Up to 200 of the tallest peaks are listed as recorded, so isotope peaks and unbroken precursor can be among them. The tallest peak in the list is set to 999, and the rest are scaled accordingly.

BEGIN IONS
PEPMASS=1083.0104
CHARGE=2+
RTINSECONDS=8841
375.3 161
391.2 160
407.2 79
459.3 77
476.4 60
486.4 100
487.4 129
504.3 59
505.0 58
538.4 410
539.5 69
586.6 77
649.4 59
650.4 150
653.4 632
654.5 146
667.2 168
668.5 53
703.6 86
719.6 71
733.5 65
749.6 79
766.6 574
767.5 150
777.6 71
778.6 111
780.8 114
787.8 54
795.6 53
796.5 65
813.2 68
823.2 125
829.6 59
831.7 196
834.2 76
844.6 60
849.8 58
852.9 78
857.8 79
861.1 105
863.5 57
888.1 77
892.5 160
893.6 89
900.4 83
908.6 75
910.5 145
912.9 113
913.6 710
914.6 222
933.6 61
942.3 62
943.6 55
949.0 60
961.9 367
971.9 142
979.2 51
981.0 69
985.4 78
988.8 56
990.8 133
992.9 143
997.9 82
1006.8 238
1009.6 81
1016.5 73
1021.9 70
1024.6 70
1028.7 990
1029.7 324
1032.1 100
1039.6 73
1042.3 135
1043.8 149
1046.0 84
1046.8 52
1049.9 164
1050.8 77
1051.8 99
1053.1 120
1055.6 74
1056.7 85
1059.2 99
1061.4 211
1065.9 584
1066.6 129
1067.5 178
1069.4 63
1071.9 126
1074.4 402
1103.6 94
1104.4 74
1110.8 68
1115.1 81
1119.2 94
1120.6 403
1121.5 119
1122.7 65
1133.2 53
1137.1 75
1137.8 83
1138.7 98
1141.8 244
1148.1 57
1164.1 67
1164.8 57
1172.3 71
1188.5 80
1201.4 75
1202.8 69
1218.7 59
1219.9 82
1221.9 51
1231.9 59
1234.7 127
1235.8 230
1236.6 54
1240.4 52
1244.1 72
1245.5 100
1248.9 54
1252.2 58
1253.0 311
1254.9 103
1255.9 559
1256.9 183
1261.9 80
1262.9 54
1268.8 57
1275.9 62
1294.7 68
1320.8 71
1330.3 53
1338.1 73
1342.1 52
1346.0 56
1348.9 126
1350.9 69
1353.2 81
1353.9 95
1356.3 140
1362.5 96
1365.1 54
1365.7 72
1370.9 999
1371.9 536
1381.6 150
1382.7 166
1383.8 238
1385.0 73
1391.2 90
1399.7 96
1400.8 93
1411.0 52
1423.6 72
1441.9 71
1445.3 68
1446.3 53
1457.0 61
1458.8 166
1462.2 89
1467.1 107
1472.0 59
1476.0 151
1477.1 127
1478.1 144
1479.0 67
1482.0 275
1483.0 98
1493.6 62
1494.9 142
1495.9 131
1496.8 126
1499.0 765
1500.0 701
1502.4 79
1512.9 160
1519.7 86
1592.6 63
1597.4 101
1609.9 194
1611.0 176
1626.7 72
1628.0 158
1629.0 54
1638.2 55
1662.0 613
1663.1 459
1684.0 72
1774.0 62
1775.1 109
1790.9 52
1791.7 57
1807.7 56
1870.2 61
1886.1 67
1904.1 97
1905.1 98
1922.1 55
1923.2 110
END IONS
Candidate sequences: {"QDFLYQDNLDFIDYLSR": "99%"}
Modified residues: none | Molecular formula: C99H141N23O32 | Theoretical neutral mass: 2164.0113 Da | Matched intensity: 51% | Organism: Staphylococcus aureus | Measured neutral mass: 2164.006 Da | Residues whose order the peaks leave open: Q1-D2, L15-R17
Assigned peaks: 375.3 -> y3, 391.2 -> b3, 476.4 -> a4, 486.4 -> b4-H2O, 487.4 -> b4-NH3, 538.4 -> y4, 539.5 -> y4 iso1, 649.4 -> b5-H2O, 650.4 -> b5-NH3, 653.4 -> y5, 654.5 -> y5 iso1, 749.6 -> y6-NH3, 766.6 -> y6, 767.5 -> y6 iso1, 777.6 -> b6-H2O, 778.6 -> b6-NH3, 795.6 -> b6, 831.7 -> y13 2+, 892.5 -> b7-H2O, 910.5 -> b7, 913.6 -> y7, 914.6 -> y7 iso1, 961.9 -> y15 2+, 1024.6 -> b8, 1028.7 -> y8, 1029.7 -> y8 iso1, 1074.4 -> parent-H2O 2+, 1137.8 -> b9, 1141.8 -> y9, 1234.7 -> b10-H2O, 1235.8 -> b10-NH3, 1236.6 -> b10-NH3 iso1, 1255.9 -> y10, 1256.9 -> y10 iso1, 1353.9 -> y11-NH3, 1370.9 -> y11, 1371.9 -> y11 iso1, 1382.7 -> b11-NH3, 1399.7 -> b11, 1400.8 -> b11 iso1, 1494.9 -> b12-H2O, 1499.0 -> y12, 1500.0 -> y12 iso1, 1512.9 -> b12, 1609.9 -> b13-H2O, 1611.0 -> b13-H2O iso1, 1628.0 -> b13, 1629.0 -> b13 iso1, 1662.0 -> y13, 1663.1 -> y13 iso1, 1774.0 -> b14-NH3, 1775.1 -> y14, 1790.9 -> b14, 1886.1 -> b15-H2O, 1904.1 -> b15 or y15-H2O, 1922.1 -> y15

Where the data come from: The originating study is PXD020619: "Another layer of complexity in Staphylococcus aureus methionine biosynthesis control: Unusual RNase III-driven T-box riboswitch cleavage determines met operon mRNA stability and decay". Organism of origin: Staphylococcus aureus subsp. aureus str. Newman. Digestion protease: trypsin. For these spectra the fragmentation method was CID. Expect fragment mass errors of up to 0.5 m/z.